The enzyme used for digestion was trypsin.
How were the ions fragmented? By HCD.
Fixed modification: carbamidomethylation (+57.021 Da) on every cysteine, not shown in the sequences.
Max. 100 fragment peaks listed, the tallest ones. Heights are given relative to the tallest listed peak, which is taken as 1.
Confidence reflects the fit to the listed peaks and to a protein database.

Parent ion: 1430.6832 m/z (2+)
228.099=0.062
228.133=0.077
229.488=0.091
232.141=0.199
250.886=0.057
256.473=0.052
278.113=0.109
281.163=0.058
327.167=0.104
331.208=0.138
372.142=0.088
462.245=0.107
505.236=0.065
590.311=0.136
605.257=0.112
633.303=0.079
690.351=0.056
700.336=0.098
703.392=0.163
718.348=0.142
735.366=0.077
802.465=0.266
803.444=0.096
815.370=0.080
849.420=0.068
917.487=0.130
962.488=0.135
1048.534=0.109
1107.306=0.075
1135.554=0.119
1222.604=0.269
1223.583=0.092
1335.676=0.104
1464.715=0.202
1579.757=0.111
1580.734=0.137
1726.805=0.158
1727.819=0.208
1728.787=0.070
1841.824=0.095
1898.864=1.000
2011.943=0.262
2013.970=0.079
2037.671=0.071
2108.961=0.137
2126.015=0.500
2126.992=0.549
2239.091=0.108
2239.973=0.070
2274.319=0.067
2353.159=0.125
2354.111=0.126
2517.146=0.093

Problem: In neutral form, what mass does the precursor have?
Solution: The neutral mass is 2859.352 Da, from (m/z − 1.00728) × 2.

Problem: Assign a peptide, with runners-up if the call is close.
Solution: GTSVYNINIGDFDELSSMDVLQMVGR (99%)

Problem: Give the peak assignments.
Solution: 228.099 (b3-H2O) | 228.133 (int(NI)) | 232.141 (y2) | 278.113 (int(YN)) | 327.167 (b4-H2O) | 331.208 (y3) | 462.245 (y4) | 590.311 (y5) | 605.257 (b6-NH3) | 703.392 (y6) | 718.348 (b7-NH3) | 735.366 (b7) | 802.465 (y7) | 849.420 (b8) | 917.487 (y8) | 962.488 (b9) | 1048.534 (y9) | 1135.554 (y10) | 1222.604 (y11) | 1335.676 (y12) | 1464.715 (y13) | 1579.757 (y14) | 1726.805 (y15) | 1727.819 (y15 isotope) | 1841.824 (y16) | 1898.864 (y17) | 2011.943 (y18) | 2108.961 (y19-NH3) | 2126.015 (y19) | 2239.091 (y20) | 2353.159 (y21)

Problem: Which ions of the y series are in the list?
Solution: y2, y3, y4, y5, y6, y7, y8, y9, y10, y11, y12, y13, y14, y15, y16, y17, y18, y19, y20 and y21.

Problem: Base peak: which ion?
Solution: Peak m/z 1898.864 -> y17: the last 17 residues (GDFDELSSMDVLQMVGR), charge 1+.